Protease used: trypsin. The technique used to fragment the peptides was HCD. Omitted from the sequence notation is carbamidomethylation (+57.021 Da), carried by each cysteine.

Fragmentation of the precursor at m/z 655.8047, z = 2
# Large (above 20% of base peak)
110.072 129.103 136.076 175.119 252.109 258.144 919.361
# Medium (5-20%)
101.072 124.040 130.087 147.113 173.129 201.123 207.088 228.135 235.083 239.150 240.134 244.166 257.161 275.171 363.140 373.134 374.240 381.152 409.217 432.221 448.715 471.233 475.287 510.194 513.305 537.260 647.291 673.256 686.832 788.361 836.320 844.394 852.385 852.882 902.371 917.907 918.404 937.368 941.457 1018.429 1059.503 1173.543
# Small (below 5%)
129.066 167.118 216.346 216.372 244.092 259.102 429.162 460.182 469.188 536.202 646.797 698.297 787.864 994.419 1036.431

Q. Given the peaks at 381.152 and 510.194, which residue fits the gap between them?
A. A gap of 129.042 fits glutamate (E), residue mass 129.043.

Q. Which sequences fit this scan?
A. HNEEYYTVQK (99%)

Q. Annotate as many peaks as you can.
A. [(110.072, "imm H"), (129.103, "y1-H2O"), (258.144, "y2-NH3"), (252.109, "b2"), (136.076, "imm Y"), (919.361, "b7-H2O"), (673.256, "b5"), (147.113, "y1"), (257.161, "y2-H2O"), (836.320, "b6"), (275.171, "y2"), (130.087, "y1-NH3"), (510.194, "b4"), (937.368, "b7"), (235.083, "b2-NH3"), (101.072, "imm Q"), (201.123, "internal TV"), (374.240, "y3"), (363.140, "b3-H2O"), (475.287, "y4"), (173.129, "internal TV-CO"), (1173.543, "y9"), (1018.429, "b8-H2O"), (373.134, "internal NEE"), (381.152, "b3"), (1059.503, "y8"), (647.291, "precursor-NH3^2"), (228.135, "internal VQ"), (460.182, "b7-H2O^2"), (469.188, "b7^2"), (1036.431, "b8"), (244.092, "internal NE"), (536.202, "internal NEEY"), (646.797, "precursor-H2O^2")]